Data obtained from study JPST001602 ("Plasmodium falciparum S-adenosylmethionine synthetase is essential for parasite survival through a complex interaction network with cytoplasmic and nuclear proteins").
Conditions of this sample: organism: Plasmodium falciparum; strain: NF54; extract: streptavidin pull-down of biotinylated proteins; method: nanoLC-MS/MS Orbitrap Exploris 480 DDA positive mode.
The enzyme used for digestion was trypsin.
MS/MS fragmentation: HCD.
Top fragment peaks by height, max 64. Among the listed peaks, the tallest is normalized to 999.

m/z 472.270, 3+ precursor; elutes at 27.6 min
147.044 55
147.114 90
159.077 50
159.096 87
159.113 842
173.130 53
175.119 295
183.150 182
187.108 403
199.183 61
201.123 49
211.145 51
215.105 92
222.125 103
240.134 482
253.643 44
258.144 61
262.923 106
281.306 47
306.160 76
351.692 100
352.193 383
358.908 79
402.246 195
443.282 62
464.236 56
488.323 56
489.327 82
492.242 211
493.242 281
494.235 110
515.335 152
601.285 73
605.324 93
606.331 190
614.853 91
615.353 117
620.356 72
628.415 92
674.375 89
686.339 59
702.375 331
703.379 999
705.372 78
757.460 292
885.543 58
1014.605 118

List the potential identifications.
SVDVEKELILNR (secure)

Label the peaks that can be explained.
m/z 175.119: y1
m/z 402.246: y3
m/z 515.335: y4
m/z 628.415: y5
m/z 757.460: y6
m/z 885.543: y7
m/z 443.282: y7²⁺
m/z 1014.605: y8
m/z 614.853: y10²⁺
m/z 187.108: b2
m/z 606.331: y10-NH3²⁺
m/z 159.113: a2
m/z 615.353: y10²⁺ isotope

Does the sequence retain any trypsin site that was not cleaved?
Yes: after K6 (1 in all).

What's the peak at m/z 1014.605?
The peak at m/z 1014.605 is y8: the last 8 residues (EKELILNR), charge 1+.

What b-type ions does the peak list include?
b2.